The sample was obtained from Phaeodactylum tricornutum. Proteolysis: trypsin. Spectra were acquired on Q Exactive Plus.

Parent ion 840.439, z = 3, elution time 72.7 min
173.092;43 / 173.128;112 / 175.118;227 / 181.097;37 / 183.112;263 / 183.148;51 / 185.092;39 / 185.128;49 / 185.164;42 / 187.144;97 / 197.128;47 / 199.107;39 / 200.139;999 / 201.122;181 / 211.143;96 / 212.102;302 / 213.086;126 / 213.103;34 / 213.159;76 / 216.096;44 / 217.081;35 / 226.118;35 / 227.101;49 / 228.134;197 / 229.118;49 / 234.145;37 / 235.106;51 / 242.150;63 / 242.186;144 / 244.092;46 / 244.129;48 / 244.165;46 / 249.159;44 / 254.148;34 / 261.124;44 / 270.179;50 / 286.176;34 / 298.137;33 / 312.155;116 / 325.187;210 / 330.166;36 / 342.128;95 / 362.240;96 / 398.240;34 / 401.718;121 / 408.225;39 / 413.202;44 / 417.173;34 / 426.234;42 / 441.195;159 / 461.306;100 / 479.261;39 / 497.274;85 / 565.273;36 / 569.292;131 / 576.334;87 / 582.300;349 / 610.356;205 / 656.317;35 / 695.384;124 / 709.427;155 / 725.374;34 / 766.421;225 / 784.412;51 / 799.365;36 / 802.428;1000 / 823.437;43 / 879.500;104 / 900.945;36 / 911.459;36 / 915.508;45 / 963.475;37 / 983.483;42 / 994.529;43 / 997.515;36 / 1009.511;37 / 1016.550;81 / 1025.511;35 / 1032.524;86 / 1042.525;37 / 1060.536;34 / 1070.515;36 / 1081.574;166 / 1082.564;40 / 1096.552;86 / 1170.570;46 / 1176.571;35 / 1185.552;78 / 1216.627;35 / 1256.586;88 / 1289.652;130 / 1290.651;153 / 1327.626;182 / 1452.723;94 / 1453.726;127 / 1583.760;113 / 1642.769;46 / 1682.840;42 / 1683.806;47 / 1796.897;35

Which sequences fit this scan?
NLPNLTALVMYGTDTIPEDVKSK (99%)

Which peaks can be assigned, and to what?
200.139 a2; 228.134 b2; 234.145 y2; 286.176 internal LTA; 312.155 internal DTI-H2O; 325.187 b3; 330.166 internal DTI; 342.128 internal PED; 362.240 y3; 401.718 y7^2+; 426.234 internal PNLT; 441.195 internal PEDV; 461.306 y4; 497.274 internal PNLTA; 569.292 internal PEDVK; 576.334 y5; 610.356 internal PNLTAL; 784.412 y7-H2O; 802.428 y7; 915.508 y8; 1016.550 y9; 1032.524 y19-NH3^2+; 1289.652 y12; 1290.651 y12 isotope; 1452.723 y13; 1453.726 y13 isotope; 1583.760 y14; 1682.840 y15

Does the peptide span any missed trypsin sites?
1, on the C-terminal side of K21.